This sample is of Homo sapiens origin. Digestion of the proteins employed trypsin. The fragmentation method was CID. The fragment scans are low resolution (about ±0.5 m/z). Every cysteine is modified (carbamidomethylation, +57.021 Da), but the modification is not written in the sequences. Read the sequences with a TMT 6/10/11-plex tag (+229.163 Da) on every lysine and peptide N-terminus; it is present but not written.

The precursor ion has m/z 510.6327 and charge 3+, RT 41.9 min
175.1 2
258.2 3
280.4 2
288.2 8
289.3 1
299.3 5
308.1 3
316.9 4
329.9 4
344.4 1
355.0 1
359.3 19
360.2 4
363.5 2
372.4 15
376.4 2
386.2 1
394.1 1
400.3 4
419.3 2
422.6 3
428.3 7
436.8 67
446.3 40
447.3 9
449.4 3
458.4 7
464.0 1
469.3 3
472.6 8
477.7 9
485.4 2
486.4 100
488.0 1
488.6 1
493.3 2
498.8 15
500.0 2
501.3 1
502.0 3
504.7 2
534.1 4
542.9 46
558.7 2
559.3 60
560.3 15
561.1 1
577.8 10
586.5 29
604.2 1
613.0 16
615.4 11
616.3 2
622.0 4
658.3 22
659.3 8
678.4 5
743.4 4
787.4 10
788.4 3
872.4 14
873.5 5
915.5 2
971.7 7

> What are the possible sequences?
GLSQQEVISALR (prob. 99%)

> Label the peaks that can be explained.
175.1 y1 | 288.2 y2 | 329.9 y6(2+) | 359.3 y3 | 360.2 y3 isotope | 372.4 b5(2+) or a2 | 400.3 b2 | 436.8 b6(2+) | 446.3 y4 | 447.3 y4 isotope | 458.4 y8(2+) | 469.3 b3-H2O | 486.4 b7(2+) | 542.9 b8(2+) | 559.3 y5 | 560.3 y5 isotope | 577.8 b9-H2O(2+) or b9-NH3(2+) | 586.5 b9(2+) | 613.0 b10-H2O(2+) | 615.4 b4 | 616.3 b4 isotope | 622.0 b10(2+) | 658.3 y6 | 659.3 y6 isotope | 678.4 b11(2+) | 743.4 b5 | 787.4 y7 | 788.4 y7 isotope | 872.4 b6 | 873.5 b6 isotope | 915.5 y8

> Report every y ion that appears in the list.
y1, y2, y3, y4, y5, y6, y7 and y8.

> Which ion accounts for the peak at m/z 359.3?
That peak, m/z 359.3, is y3: the last 3 residues (ALR), charge 1+.